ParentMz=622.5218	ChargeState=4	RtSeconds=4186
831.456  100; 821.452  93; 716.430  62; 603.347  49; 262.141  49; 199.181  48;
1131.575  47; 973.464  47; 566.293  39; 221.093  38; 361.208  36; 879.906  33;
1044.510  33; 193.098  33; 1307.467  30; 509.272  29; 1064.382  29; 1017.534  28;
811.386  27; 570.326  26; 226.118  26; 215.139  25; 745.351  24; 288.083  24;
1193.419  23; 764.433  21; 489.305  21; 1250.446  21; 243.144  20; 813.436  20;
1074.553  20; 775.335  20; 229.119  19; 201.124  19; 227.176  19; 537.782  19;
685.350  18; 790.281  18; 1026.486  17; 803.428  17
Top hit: YGDDFMHSME[+14.0157]EGGWDLNKVDK 0.45 or YGDDFMHSMEE[+14.0157]GGWDLNKVDK 0.45
Observed mass: 2486.058 Da
Labelled peaks, taking the likeliest candidate: 193.098 (a2) | 201.124 (internal-DL-CO) | 221.093 (b2) | 229.119 (internal-DL) | 243.144 (internal-NK) | 262.141 (y2) | 288.083 (internal-GDD) | 361.208 (y3) | 489.305 (y4) | 509.272 (y8²⁺) | 537.782 (y9²⁺) | 566.293 (y10²⁺) | 603.347 (y5) | 716.430 (y6) | 775.335 (y20³⁺) | 811.386 (y14²⁺) | 813.436 (y7-H2O) | 831.456 (y7) | 879.906 (y15²⁺) | 1017.534 (y8) | 1074.553 (y9) | 1131.575 (y10)

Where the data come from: Sample origin: Maribacter sp. MAR_2009_72. The study asks how particle-associated Maribacter strains degrade laminarin without a canonical polysaccharide utilization locus. Maribacter sp. MAR_2009_72 was grown on limiting casamino acids alone or with added laminarin, glucose or galactose, in triplicate cultures, and whole-cell proteomes were compared. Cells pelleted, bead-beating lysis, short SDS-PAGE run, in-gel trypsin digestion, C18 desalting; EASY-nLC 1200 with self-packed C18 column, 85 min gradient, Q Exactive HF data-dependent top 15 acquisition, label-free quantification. Digestion was done with trypsin. Acquired on Q Exactive HF with HCD.